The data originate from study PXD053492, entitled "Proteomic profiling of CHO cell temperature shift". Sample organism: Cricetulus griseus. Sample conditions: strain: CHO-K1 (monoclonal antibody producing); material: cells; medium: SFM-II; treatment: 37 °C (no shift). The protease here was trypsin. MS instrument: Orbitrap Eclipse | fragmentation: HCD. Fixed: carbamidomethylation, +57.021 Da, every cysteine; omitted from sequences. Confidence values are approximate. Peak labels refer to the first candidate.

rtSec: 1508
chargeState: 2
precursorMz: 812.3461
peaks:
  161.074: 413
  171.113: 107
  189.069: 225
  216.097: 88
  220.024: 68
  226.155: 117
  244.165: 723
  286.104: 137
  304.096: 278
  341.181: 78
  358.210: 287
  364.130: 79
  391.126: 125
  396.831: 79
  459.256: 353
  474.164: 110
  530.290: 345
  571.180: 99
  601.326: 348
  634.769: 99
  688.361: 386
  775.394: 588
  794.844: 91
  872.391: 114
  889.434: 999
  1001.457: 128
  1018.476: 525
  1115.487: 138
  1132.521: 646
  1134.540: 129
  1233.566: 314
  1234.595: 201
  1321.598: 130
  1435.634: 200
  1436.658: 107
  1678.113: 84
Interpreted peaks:
- y9, 889.434
- y2, 244.165
- y11, 1132.521
- y8, 775.394
- y10, 1018.476
- a2, 161.074
- y7, 688.361
- y4, 459.256
- y6, 601.326
- y5, 530.290
- y12, 1233.566
- y3, 358.210
- b3, 304.096
- b2, 189.069
- y14, 1435.634
- y11-NH3, 1115.487
- y10-NH3, 1001.457
- b4, 391.126
- y2-H2O, 226.155
- b5-H2O, 474.164
- TN internal, 216.097
- y3-NH3, 341.181
Putative peptide: GMDSTNENSSAATNPK (almost certain, 99%)
Calculated monoisotopic mass: 1622.6842 Da | Error: -4.1 ppm | Cleavages seen: 13 of 15